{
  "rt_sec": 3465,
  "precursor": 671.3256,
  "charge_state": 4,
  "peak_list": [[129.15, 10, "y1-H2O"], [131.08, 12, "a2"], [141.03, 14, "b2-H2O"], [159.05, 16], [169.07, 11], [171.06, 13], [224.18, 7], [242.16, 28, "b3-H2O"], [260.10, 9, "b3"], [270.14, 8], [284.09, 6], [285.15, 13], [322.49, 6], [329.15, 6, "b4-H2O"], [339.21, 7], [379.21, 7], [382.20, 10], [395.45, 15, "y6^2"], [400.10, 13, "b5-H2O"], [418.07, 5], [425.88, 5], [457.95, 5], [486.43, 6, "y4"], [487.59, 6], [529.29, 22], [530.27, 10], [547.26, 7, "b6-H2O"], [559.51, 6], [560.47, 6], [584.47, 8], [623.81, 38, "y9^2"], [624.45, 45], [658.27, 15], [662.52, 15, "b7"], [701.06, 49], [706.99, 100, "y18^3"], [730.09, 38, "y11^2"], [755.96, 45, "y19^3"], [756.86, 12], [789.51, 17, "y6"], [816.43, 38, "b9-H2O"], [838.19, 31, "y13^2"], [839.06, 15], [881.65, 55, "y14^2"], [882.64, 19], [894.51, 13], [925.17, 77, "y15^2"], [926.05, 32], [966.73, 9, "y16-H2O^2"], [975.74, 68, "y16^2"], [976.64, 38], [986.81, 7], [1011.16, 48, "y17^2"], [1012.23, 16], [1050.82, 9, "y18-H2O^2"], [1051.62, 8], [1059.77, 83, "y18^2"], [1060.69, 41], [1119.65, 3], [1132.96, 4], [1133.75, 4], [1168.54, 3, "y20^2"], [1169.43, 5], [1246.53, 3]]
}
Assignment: GTTSAFPATSSSEPDWRDFRPLEK (firm)
Modifications: none
Monoisotopic mass: 2681.2722 Da
Precursor mass error: +0.4 ppm
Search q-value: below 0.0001
From protein: APC membrane recruitment protein 1 (Amer1, Q7TS75)
Precursor neutral mass: 2681.273 Da

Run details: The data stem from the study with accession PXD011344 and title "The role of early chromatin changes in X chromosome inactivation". Derived from Mus musculus. Recorded for this sample: strain: TX1072 female embryonic stem cell line or derived clone; material: embryonic stem cell nuclear extract; extract: anti-FLAG immunoprecipitation, on-bead digest. Proteins were proteolysed with trypsin. Fragmentation was carried out by HCD, with Orbitrap Fusion as the instrument. Fragments were measured at unit resolution, so match them within 0.5 m/z.